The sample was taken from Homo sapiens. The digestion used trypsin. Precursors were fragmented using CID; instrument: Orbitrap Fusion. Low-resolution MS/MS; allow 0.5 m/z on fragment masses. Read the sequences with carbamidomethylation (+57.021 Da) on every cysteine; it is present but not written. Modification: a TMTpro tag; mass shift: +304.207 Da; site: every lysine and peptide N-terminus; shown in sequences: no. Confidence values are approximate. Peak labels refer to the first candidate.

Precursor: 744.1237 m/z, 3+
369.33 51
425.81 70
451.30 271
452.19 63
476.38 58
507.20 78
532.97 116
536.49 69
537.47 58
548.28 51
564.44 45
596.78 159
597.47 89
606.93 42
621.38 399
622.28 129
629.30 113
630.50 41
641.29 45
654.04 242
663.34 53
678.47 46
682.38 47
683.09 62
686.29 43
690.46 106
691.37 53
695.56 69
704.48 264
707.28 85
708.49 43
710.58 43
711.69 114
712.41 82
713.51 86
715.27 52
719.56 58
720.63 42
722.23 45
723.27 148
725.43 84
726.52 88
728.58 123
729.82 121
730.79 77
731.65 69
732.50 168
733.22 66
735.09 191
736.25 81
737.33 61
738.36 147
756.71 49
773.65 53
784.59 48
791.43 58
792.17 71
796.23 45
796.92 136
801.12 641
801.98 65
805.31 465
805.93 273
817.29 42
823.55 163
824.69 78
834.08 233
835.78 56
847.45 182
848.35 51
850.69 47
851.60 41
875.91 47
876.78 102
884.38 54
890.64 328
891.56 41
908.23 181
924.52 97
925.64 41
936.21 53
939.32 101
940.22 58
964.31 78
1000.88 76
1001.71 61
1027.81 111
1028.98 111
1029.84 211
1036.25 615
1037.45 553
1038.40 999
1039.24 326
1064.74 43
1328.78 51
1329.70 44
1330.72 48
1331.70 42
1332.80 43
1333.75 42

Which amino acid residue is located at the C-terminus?
Lysine (K)

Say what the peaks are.
451.30: y(1); 564.44: y(2); 621.38: y(3); 823.55: y(5); 924.52: y(6); 1038.40: y(7); 850.69: b(2); 1064.74: b(4); 532.97: b(4)++; 596.78: b(5)++; 654.04: b(6)++; 704.48: b(7)++; 805.31: b(9)++; 834.08: b(10)++; 890.64: b(11)++; 452.19: y(1) iso1; 622.28: y(3) iso1; 824.69: y(5) iso1; 925.64: y(6) iso1; 1039.24: y(7) iso1

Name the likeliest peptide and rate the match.
KITLQNTSDGIK
Est. probability: 99%

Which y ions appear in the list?
y1, y2, y3, y5, y6 and y7.

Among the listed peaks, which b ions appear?
b2, b4, b5, b6, b7, b9, b10 and b11.

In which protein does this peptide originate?
Tyrosine-protein phosphatase non-receptor type 13 (PTPN13, Q12923), residues 832 to 843.